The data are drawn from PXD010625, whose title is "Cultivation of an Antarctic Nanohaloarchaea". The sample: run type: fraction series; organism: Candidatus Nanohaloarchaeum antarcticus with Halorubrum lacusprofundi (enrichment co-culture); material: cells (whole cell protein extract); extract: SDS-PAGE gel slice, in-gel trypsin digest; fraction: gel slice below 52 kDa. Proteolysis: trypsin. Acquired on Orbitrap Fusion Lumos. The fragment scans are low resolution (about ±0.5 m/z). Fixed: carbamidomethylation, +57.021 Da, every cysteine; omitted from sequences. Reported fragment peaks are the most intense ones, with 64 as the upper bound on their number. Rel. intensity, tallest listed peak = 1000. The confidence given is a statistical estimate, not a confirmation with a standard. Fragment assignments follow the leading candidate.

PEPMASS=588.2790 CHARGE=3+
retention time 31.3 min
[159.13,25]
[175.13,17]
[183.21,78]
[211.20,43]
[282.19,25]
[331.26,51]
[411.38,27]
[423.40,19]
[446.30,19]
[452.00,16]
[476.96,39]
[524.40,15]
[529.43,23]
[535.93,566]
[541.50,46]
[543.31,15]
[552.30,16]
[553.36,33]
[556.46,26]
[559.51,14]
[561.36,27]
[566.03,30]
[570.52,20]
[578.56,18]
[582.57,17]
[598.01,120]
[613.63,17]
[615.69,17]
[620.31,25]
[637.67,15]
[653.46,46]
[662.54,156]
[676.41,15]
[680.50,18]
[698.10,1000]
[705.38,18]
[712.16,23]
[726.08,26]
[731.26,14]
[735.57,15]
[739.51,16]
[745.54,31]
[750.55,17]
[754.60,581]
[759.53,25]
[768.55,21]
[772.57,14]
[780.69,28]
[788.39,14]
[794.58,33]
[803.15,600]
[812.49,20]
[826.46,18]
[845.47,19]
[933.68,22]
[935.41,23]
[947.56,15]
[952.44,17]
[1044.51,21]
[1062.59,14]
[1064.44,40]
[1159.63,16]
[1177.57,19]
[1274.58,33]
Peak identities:
m/z 331.26: y2 +RR
m/z 561.36: y4 +DD
m/z 476.96: y7^2+ +FED
m/z 541.50: y8^2+ +E
m/z 598.01: y9^2+ +I
m/z 662.54: y10^2+ +E
m/z 698.10: y11^2+ +A
m/z 754.60: y12^2+ +L
m/z 803.15: y13^2+ +P
m/z 535.93: y13^3+
m/z 159.13: b2 +SA
m/z 935.41: y7-17
m/z 1064.44: y8-17
m/z 653.46: y10-18^2+
m/z 745.54: y12-18^2+
Likeliest peptide: SAPLAEIEFEDDDRR (confidence 99%)
Mods: none
Molecular formula: C74H115N21O29
Calculated monoisotopic mass: 1761.8170 Da
Mass error: -1.0 ppm
Backbone bonds with an ion: 9 of 14
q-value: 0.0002
Measured neutral mass: 1761.815 Da